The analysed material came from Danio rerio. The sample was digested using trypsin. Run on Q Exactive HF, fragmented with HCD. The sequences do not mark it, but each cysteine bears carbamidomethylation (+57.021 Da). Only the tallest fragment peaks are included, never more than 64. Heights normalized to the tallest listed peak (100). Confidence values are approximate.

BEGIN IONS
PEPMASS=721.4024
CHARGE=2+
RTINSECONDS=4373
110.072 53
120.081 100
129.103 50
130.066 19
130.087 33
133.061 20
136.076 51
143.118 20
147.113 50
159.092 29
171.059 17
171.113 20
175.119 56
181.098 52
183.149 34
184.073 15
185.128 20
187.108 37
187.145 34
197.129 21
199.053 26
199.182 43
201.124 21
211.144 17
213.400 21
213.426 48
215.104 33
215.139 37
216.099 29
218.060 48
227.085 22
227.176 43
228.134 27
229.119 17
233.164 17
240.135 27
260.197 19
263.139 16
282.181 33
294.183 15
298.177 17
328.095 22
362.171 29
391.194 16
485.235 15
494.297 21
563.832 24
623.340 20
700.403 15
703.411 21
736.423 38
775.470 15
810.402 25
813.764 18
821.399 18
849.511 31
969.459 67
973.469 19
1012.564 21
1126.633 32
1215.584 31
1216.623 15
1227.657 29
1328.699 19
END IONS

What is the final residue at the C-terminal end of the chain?
K = lysine.

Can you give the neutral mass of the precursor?
From (m/z − 1.00728) × 2 we get 1440.790 Da.

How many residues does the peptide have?
Residue count: 12.

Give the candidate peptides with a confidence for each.
ITTNYLLESFIK [99%]

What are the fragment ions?
147.113 y1
260.197 y2
494.297 y4
623.340 y5
736.423 y6
849.511 y7
1012.564 y8
1126.633 y9
1227.657 y10
1328.699 y11
215.139 b2
129.103 y1-H2O
130.087 y1-NH3
197.129 b2-H2O
298.177 b3-H2O
187.145 a2
120.081 immonium F
136.076 immonium Y

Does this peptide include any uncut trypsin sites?
No missed sites.

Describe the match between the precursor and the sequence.
By calculation the m/z is 721.4005, which means an error of +2.6 ppm.

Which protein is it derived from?
Ectonucleoside triphosphate diphosphohydrolase 8 isoform X1 (entpd8, A0AC58JR11), residues 173 to 184.